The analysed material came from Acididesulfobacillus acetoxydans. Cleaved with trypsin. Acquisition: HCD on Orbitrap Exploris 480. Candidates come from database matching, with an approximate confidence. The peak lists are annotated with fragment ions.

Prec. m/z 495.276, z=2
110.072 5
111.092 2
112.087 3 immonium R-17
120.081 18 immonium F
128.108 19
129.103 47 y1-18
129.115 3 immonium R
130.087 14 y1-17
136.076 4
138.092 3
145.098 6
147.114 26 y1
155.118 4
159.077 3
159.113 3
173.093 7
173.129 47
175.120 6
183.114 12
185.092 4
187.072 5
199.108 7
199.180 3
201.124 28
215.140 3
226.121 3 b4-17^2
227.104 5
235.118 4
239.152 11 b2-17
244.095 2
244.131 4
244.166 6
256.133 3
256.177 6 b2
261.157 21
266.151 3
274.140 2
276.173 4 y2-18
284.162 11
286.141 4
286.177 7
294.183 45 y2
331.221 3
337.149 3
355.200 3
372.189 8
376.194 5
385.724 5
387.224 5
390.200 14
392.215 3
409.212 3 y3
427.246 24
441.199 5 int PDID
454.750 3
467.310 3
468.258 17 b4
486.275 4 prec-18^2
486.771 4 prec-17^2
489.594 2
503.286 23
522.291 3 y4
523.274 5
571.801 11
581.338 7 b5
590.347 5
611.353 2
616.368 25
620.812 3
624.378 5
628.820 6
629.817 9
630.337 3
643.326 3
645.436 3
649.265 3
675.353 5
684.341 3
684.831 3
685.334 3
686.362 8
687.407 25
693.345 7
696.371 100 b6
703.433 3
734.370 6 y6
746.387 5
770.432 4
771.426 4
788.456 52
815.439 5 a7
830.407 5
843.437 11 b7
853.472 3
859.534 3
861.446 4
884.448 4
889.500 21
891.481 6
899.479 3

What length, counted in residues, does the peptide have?
8 amino acid residues.

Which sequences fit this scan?
VRPDIDFK, probability 98%
Probably co-isolated: VTTALLENK (2+), giving b2 201.124, y2 261.157, y3 390.200, y4 503.286, y5 616.368, y6 687.407, y7 788.456, y8 889.500